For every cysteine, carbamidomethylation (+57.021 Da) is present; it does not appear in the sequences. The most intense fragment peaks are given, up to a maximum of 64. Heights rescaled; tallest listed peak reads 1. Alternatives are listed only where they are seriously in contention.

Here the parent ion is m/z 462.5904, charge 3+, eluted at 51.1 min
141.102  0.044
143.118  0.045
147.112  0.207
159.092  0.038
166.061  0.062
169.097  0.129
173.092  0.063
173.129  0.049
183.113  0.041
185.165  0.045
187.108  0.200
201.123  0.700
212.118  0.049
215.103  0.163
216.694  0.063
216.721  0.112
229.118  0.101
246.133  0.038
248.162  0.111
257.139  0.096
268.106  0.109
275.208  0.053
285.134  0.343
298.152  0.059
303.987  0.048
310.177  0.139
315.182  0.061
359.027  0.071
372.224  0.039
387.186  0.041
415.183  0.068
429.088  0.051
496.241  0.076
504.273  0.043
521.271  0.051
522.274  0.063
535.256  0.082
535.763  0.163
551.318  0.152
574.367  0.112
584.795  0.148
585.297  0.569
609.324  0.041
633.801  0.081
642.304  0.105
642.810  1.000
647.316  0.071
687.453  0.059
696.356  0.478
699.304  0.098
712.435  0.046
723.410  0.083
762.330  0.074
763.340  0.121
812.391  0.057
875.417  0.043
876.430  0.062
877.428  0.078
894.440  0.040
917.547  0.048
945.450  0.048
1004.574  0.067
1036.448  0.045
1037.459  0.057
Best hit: FHPSTEIIWKK (high, 99%)
Mods: none
Calculated mass: 1384.7503 Da
Explained intensity: 17%
Backbone bonds with an ion: 7 of 10
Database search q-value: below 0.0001
From protein: CD58 molecule (CD58, A0AAA9S547)
Residues: 125-135
Protein's organism: Bos taurus
What each peak is: 147.112 is y1 +K, 275.208 is y2 +K, 574.367 is y4 +IW, 687.453 is y5 +I, 917.547 is y7 +TE, 1004.574 is y8 +S, 551.318 is y9²⁺ +P, 285.134 is b2 +FH, 699.304 is b6, 812.391 is b7 +I, 257.139 is a2, 159.092 is W immonium

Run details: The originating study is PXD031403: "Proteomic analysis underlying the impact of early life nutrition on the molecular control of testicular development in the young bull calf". The specimen is from Bos taurus. Sample conditions: material: testes parenchyma. The protease used was trypsin. Acquired on Q Exactive with HCD.